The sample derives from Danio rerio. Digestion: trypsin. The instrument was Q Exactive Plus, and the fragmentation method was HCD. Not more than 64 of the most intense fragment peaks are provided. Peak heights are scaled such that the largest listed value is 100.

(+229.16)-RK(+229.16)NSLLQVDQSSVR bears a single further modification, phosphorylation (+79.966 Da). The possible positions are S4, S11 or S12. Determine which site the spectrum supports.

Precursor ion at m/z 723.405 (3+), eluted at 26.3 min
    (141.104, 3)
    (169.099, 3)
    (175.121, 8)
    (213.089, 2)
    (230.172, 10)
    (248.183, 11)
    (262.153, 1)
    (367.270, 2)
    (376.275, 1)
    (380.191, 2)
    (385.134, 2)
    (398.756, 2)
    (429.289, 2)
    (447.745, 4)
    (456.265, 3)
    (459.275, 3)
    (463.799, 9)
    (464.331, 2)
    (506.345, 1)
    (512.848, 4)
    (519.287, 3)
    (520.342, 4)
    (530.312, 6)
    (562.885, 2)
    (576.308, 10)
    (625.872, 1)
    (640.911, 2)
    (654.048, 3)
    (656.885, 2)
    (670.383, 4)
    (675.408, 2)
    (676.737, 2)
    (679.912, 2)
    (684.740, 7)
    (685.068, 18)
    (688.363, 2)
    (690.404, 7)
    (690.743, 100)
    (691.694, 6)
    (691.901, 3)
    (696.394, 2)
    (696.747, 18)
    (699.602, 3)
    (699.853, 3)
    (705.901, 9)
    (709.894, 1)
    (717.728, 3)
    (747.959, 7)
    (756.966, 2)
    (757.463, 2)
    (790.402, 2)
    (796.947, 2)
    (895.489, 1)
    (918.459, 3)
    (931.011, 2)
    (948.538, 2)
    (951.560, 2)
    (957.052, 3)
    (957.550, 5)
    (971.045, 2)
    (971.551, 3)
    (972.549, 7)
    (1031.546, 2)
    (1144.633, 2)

S4 bears the modification, and the peptide is (+229.16)-RK(+229.16)NS(+79.97)LLQVDQSSVR. Modification at S4 explains y5 at 576.308, y8 at 918.459 and y10 at 1144.633; modification at S11 does not. Looking at y5 at 576.308, y8 at 918.459 and y10 at 1144.633, the match is with S4, not with S12.

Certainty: firm
Fragment assignments: {"175.121": "y1", "429.289": "b3++", "463.799": "b4-H3PO4++", "520.342": "b5-H3PO4++", "576.308": "y5", "625.872": "b6++", "640.911": "b7-H3PO4++", "690.743": "parent-H3PO4+++", "717.728": "parent-NH3+++", "747.959": "b9-H3PO4++", "790.402": "y7", "796.947": "b9++", "895.489": "b11-H2O++", "918.459": "y8", "1031.546": "y9", "1144.633": "y10"}